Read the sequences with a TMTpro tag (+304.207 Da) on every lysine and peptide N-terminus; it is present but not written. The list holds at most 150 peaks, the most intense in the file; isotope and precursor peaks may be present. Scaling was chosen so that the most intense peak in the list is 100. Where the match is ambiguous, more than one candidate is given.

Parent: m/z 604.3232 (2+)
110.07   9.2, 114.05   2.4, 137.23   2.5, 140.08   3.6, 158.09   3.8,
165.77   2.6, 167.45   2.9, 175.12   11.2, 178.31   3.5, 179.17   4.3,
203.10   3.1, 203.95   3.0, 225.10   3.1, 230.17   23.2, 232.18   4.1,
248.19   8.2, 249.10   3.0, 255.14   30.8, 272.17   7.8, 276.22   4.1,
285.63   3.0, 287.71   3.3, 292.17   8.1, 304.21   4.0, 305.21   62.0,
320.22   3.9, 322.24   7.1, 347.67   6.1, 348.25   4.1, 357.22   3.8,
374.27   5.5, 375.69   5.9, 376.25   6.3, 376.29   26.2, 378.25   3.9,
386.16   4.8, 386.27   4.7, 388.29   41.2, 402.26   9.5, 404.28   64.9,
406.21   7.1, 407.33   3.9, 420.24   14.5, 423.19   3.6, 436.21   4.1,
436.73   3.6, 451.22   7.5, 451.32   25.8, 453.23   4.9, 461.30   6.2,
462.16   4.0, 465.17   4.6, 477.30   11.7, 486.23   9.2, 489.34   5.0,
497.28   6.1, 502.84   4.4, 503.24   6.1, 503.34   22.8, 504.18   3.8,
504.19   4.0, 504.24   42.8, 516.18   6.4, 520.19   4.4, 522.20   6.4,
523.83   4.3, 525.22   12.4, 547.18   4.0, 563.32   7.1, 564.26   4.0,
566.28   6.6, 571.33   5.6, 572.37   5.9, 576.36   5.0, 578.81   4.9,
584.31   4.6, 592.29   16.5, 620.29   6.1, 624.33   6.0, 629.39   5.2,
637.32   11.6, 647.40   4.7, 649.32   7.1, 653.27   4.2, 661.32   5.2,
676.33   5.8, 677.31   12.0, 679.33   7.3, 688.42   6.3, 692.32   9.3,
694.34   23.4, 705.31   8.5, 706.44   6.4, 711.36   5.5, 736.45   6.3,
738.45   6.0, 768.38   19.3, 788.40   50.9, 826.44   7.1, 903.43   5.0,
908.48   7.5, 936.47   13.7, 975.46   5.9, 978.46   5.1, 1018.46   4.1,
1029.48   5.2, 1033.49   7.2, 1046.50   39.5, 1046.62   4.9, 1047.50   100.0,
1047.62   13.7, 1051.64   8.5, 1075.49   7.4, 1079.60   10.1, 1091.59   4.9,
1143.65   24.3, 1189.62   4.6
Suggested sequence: DGFSGPAPR
Confidence: 0.90
Competing matches: n/a
PTMs: only the fixed ones | Calculated monoisotopic mass: 1206.6318 Da | Share of listed intensity explained: 20% | Cleavages seen: 6 of 8 | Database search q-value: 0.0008 | Taxon: Mus musculus | Order not fixed by the main ion series: G2-F3, P6-A7
Interpreted peaks:
305.21 → intact tag
788.40 → y8
255.14 → y2-NH3
768.38 → b5
420.24 → b1
936.47 → b7
175.12 → y1
272.17 → y2
908.48 → a7
497.28 → y5
624.33 → b3
711.36 → b4
584.31 → y6
158.09 → y1-NH3

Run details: organism=Mus musculus. Sample conditions: strain: C57BL/6J; genotype: wild type; mixed in run: ages 6, 15, 24 and 30 months. The digest was prepared with trypsin. Data acquired on Orbitrap Fusion Lumos.